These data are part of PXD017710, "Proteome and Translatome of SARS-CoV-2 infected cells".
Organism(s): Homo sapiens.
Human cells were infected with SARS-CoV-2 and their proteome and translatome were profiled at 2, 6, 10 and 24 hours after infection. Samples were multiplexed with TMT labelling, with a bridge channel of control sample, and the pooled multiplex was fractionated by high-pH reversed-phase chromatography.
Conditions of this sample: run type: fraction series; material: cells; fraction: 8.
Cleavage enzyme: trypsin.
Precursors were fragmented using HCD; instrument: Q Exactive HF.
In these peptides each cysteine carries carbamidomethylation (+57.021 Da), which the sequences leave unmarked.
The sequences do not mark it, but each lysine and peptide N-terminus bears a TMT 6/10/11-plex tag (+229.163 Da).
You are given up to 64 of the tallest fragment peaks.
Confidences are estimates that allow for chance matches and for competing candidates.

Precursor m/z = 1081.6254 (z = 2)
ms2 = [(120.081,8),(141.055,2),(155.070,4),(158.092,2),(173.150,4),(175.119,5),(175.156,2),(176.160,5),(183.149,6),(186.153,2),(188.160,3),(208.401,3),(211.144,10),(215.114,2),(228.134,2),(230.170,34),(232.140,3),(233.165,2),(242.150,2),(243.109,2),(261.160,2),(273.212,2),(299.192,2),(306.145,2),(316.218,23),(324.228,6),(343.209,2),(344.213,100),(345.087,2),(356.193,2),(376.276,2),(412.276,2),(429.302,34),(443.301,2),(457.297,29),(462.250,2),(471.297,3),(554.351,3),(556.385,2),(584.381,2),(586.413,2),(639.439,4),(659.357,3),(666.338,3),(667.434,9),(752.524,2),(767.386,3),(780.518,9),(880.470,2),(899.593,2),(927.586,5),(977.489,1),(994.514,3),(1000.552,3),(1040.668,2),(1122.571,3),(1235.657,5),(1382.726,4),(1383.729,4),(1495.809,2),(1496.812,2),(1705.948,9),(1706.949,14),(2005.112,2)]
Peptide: NIPLLFLQNITGFMVGR (firm)
Theoretical neutral mass: 2161.2285 Da | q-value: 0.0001 | Protein match: Methylcrotonoyl-CoA carboxylase beta chain, mitochondrial (MCCC2, Q9HCC0) | Species: Homo sapiens | Measured neutral mass: 2161.236 Da | Order not fixed by the main ion series: G12-F13, M14-V15
Fragment annotation:
F immonium: 120.08
y1-NH3: 158.09
y1: 175.12
internal-IP-CO: 183.15
internal-IP: 211.14
y2-NH3: 215.11
internal-NI: 228.13
cleaved tag: 230.17
y2: 232.14
internal-LF-CO: 233.17
internal-LQ: 242.15
internal-QN: 243.11
internal-LF: 261.16
internal-TGF: 306.15
a1: 316.22
internal-IPL: 324.23
b1: 344.21
internal-LQN: 356.19
a2: 429.30
b2: 457.30
y4: 462.25
internal-PLLF: 471.30
b3: 554.35
internal-PLLFL: 584.38
a4: 639.44
y6: 666.34
b4: 667.43
a5: 752.52
y7: 767.39
b5: 780.52
y8: 880.47
a6: 899.59
b6: 927.59
y9-NH3: 977.49
y9: 994.51
b7: 1040.67
y10: 1122.57
y11: 1235.66
y12: 1382.73
y12 M+1: 1383.73
y13: 1495.81
y13 M+1: 1496.81
y15: 1705.95
y15 M+1: 1706.95